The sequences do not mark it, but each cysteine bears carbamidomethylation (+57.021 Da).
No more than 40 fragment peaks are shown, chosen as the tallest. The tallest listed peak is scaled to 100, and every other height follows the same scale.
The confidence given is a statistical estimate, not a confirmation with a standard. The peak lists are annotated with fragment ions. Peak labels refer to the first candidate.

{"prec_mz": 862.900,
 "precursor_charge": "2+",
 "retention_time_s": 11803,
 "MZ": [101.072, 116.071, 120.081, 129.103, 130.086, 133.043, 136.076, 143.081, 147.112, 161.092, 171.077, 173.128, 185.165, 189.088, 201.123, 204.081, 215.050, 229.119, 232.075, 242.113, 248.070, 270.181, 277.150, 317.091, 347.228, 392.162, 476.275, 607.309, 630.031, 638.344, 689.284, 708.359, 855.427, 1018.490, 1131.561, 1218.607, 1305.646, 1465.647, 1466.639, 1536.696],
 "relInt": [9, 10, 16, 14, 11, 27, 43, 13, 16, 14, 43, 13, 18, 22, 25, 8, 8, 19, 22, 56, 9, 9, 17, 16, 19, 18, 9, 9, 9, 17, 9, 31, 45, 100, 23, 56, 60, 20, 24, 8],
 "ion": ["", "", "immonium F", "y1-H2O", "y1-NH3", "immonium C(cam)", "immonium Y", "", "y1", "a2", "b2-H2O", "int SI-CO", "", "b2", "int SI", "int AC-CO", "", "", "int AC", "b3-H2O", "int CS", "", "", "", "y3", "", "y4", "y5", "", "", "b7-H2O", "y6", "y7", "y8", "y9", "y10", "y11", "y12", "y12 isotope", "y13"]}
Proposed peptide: STACSSIYFTMESLK
ID confidence: 0.99
Mods: only the fixed ones
Molecular formula: C74H117N17O26S2
Source protein: Cytoplasmic dynein 1 heavy chain 1 (DYNC1H1, Q14204)
Protein positions: 3805-3819
Neutral mass: 1723.785 Da
Residues the ladder does not order: S1-T2, S13-L14

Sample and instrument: The origin of the sample is Homo sapiens. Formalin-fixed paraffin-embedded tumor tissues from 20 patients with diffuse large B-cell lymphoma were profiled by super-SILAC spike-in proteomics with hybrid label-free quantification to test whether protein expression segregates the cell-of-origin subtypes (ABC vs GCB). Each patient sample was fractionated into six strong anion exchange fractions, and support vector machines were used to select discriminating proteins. Sample details: material: formalin-fixed paraffin-embedded tumor tissue; clinical group: diffuse large B-cell lymphoma; mixed: patient tumor and super-SILAC cell line standard; extract: tryptic peptides, strong anion exchange fractionation. Fragmentation was done with HCD.